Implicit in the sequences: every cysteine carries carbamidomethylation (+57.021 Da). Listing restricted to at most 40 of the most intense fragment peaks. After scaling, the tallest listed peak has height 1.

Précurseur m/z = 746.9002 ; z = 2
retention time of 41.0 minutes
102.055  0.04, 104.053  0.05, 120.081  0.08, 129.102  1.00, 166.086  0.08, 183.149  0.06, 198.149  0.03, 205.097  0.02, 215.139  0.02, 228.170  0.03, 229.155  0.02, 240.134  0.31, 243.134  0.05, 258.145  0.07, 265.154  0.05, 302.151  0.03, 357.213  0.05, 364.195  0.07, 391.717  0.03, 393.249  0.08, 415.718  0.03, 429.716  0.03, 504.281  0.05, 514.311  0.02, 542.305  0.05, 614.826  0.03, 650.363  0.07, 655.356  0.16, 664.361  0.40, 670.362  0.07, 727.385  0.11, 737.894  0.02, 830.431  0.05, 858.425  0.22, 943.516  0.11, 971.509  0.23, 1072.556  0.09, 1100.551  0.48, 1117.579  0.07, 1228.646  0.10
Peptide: RSQGLQGMLEKVF (0.99)
Molecular formula: C65H109N19O19S | Monoisotopic mass: 1491.7868 Da | Precursor error: -0.6 ppm | Cleavages seen: 8 of 12 | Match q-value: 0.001 | Measured neutral mass: 1491.786 Da | Order taken from the database: R1-L5
Labelled peaks: b10 = 1100.551, b12(2+) = 664.361, internal-EK-H2O = 240.134, b9 = 971.509, b8 = 858.425, b12-H2O(2+) = 655.356, b7 = 727.385, a9 = 943.516, b11 = 1228.646, a10 = 1072.556, imm F = 120.081, y3 = 393.249, y1 = 166.086, b6 = 670.362, b7(2+) = 364.195, internal-EK = 258.145, y2 = 265.154, imm M = 104.053, internal-LE = 243.134, internal-EKV = 357.213, b5 = 542.305, a8 = 830.431, y4-H2O = 504.281, imm E = 102.055, b8(2+) = 429.716, internal-KV = 228.170, b11(2+) = 614.826, internal-GML = 302.151, internal-LE-CO = 215.139, precursor-H2O(2+) = 737.894, a5 = 514.311

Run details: In terms of species, the sample is from Macrostomum lignano. Sample details: strain: DV1; material: adhesive footprints. Digestion of the proteins employed chymotrypsin. Spectra from Q Exactive, fragmentation method HCD.